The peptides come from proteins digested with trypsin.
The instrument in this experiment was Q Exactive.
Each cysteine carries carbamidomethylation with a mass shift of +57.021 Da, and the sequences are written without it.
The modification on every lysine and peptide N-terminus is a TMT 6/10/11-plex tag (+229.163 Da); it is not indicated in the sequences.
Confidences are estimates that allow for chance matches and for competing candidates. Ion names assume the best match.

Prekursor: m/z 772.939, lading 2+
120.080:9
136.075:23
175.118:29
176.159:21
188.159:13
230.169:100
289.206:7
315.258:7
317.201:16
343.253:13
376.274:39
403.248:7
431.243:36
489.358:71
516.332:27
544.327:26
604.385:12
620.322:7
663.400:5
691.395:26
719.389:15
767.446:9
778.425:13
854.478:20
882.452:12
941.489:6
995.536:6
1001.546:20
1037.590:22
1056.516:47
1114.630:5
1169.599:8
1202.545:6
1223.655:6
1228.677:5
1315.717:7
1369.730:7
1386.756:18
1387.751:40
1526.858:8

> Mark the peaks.
376.274 y1 +K | 489.358 y2 +I | 604.385 y3 +D | 767.446 y4 +Y | 854.478 y5 +S | 1001.546 y6 +F | 1114.630 y7 +I | 1228.677 y8 +N | 317.201 b1 +S | 431.243 b2 +N | 544.327 b3 +I | 691.395 b4 +F | 778.425 b5 +S | 941.489 b6 +Y | 1056.516 b7 +D | 1169.599 b8 +I | 289.206 a1 | 403.248 a2 | 516.332 a3 | 663.400 a4 | 120.080 immonium F | 136.075 immonium Y | 230.169 intact tag

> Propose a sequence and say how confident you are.
#1 SNIFSYDIK (99%)

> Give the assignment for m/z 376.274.
The annotation at m/z 376.274 is y1, which stands for the last residue (K), charge 1+.

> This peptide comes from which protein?
Uncharacterized protein (NEMVEDRAFT_v1g106828, A7S6Z9), residues 228 to 236.

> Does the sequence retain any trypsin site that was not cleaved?
No site was missed.

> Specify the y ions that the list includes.
y1, y2, y3, y4, y5, y6, y7 and y8.